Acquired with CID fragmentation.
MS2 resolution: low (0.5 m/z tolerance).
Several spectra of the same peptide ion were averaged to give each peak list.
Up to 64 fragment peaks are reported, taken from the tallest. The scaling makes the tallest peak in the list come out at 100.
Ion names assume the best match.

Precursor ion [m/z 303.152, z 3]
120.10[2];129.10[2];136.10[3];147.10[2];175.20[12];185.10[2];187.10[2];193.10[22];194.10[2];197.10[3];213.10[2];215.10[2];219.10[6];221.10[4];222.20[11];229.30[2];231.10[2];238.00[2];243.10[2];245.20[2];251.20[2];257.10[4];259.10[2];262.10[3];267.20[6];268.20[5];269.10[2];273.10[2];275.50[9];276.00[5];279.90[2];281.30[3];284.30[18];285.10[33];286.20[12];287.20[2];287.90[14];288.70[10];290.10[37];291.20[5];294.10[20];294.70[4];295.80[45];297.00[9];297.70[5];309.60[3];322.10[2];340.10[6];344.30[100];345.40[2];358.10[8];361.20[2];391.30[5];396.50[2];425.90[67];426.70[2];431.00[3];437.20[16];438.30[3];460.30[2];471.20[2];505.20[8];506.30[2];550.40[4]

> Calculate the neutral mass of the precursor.
906.434 Da, which is the difference m/z − 1.00728 multiplied by 3.

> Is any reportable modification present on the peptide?
No, none.

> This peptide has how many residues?
It contains 7 residues.

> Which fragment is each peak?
{"136.10": "Y immonium", "175.20": "y1", "193.10": "a2", "221.10": "b2", "275.50": "y4 2+", "284.30": "y6 3+", "290.10": "y2", "344.30": "y5 2+", "358.10": "b3", "425.90": "y6 2+", "437.20": "y3", "438.30": "y3 isotope", "471.20": "b4", "550.40": "y4"}

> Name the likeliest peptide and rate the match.
GYHIFDR, probability 0.99